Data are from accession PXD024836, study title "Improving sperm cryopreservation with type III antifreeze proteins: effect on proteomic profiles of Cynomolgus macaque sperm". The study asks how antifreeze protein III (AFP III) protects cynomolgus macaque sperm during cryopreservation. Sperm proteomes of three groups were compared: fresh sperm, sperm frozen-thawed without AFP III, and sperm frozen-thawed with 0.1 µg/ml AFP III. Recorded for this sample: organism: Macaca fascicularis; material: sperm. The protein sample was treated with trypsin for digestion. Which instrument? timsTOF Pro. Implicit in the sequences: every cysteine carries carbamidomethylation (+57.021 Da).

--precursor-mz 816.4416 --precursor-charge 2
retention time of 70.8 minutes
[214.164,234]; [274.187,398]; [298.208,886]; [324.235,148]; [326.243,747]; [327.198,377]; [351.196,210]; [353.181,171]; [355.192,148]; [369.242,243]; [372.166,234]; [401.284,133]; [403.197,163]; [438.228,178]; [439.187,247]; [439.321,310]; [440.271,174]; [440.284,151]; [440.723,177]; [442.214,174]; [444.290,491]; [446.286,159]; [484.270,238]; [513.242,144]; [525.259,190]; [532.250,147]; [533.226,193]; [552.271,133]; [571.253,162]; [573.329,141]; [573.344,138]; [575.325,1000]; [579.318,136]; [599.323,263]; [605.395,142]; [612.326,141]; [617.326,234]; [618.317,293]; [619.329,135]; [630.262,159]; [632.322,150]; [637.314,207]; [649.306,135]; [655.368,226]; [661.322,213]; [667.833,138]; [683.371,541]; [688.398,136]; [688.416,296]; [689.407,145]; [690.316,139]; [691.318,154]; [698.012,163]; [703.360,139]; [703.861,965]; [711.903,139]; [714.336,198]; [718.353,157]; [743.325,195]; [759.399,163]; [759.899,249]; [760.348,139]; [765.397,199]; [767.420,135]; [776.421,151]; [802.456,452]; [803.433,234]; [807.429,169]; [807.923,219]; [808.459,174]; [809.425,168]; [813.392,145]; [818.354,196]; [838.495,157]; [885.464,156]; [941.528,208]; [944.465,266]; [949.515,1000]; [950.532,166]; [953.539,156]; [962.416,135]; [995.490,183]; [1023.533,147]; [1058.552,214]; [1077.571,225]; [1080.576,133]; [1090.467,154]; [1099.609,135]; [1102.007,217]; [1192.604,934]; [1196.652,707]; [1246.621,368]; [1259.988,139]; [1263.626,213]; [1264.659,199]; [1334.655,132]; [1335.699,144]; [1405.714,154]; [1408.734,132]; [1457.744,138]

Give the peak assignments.
ion	m/z
y2	274.187
b3	298.208
int(LAAA)	327.198
b4	369.242
b5	440.284
y4	444.290
y5	575.325
y11²⁺	632.322
a7	655.368
y12²⁺	667.833
b7	683.371
y6	688.416
y13²⁺	703.360
y14²⁺	759.899
y7	802.456
precursor-H2O²⁺	807.429
precursor-NH3²⁺	807.923
b8-NH3	813.392
b9	944.465
y8	949.515
y9	1077.571
y10	1192.604
y11-NH3	1246.621
y11	1263.626
y12	1334.655
y13	1405.714
b14	1457.744

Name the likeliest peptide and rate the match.
LLAAADQFNIMGIVR
Conf.: high

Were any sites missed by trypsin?
Missed sites: 0.